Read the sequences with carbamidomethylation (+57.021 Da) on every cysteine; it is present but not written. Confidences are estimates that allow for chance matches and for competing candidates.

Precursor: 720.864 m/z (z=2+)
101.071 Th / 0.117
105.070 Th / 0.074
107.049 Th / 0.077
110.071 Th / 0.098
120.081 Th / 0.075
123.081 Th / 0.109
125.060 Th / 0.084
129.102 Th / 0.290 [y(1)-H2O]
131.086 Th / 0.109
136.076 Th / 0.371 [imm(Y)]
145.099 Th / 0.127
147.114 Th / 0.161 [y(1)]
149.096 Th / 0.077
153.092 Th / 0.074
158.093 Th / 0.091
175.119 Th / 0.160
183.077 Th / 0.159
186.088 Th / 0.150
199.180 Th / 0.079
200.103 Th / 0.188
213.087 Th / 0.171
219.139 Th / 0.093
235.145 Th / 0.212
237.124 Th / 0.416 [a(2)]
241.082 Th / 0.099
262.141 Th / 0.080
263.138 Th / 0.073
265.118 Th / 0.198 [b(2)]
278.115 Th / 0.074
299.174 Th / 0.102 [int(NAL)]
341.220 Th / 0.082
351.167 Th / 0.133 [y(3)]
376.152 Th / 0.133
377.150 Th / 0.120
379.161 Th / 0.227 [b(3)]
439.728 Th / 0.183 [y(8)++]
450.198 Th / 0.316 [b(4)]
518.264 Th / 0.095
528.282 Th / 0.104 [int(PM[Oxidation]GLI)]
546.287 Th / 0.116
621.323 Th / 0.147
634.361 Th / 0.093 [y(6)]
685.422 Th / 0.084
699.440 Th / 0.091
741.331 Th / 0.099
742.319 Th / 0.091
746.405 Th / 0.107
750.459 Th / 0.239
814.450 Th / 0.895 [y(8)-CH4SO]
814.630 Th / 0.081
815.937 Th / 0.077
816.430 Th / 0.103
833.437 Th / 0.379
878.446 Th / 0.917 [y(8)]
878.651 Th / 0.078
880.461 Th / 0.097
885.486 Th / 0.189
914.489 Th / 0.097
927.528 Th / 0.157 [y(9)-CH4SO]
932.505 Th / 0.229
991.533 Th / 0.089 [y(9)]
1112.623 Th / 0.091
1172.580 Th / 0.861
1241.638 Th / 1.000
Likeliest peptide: TYNALPM[Oxidation]GLIM[Oxidation]GK (99%)
Modified residues: oxidation on M7 and oxidation on M11 | Cleavages seen: 7 of 12 | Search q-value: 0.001 | Protein: Mitochondrial inner membrane protease subunit 1 (IMP1, P28627) | Protein's organism: Saccharomyces cerevisiae | Observed mass: 1439.713 Da

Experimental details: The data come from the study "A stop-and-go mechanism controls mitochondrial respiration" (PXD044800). The sample originates from Saccharomyces cerevisiae. Sample details: material: mitochondria. The proteins underwent trypsin digestion. Instrument used: Orbitrap Exploris 480.